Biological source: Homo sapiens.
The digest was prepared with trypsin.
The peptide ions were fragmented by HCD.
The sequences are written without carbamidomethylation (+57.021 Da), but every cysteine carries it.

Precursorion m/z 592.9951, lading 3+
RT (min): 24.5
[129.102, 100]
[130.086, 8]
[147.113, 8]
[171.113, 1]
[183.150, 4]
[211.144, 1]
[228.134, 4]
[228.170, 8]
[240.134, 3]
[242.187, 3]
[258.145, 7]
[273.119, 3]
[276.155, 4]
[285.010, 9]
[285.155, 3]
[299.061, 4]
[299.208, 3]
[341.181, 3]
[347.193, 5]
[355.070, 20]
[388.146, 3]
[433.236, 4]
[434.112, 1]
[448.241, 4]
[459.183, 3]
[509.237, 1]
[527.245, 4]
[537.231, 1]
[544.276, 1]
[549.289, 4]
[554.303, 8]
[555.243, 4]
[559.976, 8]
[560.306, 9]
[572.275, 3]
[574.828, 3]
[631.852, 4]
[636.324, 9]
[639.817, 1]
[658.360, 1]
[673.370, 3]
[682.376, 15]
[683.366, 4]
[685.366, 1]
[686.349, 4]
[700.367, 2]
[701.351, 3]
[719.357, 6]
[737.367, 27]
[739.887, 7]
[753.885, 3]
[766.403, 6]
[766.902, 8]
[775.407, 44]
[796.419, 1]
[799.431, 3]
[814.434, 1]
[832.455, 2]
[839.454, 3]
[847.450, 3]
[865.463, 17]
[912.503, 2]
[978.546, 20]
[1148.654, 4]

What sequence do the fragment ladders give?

A neutral mass of 1775.963 Da follows from the precursor at m/z 592.9951 with charge 3+.

y series | from C-terminus | start H2O + H+ (19.018):
y1 147.113: +128.095 = K
y2 276.155: +129.042 = E
y3 347.193: +71.038 = A
y4 448.241: +101.048 = T
y5 549.289: +101.048 = T
y6 636.324: +87.035 = S
y7 737.367: +101.043 = T
y8 865.463: +128.096 = K
y9 978.546: +113.083 = L/I
y11 1148.654: +170.108 = a mass that would fit A + V, or G + L/I
From the last y ion to the whole peptide (MH+): 628.32 = a gap (residues unknown)

For the b series, read from the N-terminus and start from a proton (1.007):
b2 228.170: +227.163 = a mass that would fit K + V
b3 299.208: +71.038 = A
b 686.349: +387.141 = a gap (residues unknown)
b 799.431: +113.082 = L/I

b 299.208 plus y 1148.654 differs from the neutral mass plus two protons by 330.12 = a gap (residues unknown)
b 686.349 plus y 1148.654 differs from the neutral mass plus two protons by 57.02 = G

These singly charged ions give only part of the sequence: {227.163}A{330.12}GLLKTSTTAEK. Each L may be isoleucine.

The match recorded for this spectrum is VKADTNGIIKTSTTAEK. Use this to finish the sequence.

VK accounts for the 227.163 gap (calc. 227.163).
DTN accounts for the 330.12 gap (calc. 330.118).
The peptide's calculated mass is 1775.963 Da.

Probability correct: 99%
Peak identities:
| m/z | ion |
|---|---|
| 147.11 | y1 |
| 276.16 | y2 |
| 347.19 | y3 |
| 448.24 | y4 |
| 549.29 | y5 |
| 636.32 | y6 |
| 737.37 | y7 |
| 865.46 | y8 |
| 433.24 | y8 2+ |
| 978.55 | y9 |
| 1148.65 | y11 |
| 574.83 | y11 2+ |
| 631.85 | y12 2+ |
| 682.38 | y13 2+ |
| 739.89 | y14 2+ |
| 775.41 | y15 2+ |
| 839.45 | y16 2+ |
| 559.98 | y16 3+ |
| 228.17 | b2 |
| 299.21 | b3 |
| 258.15 | b5 2+ |
| 686.35 | b7 |
| 799.43 | b8 |
| 129.10 | y1-H2O |
| 130.09 | y1-NH3 |
| 719.36 | y7-H2O |
| 847.45 | y8-H2O |
| 673.37 | y13-H2O 2+ |
| 766.40 | y15-H2O 2+ |
| 211.14 | b2-NH3 |
| 171.11 | int. GI |
| 242.19 | int. IK |
| 273.12 | int. TNG |
| 285.16 | int. NGI |
| 388.15 | int. DTNG |
| 560.31 | y16 3+ iso1 |
| 766.90 | y15-H2O 2+ iso1 |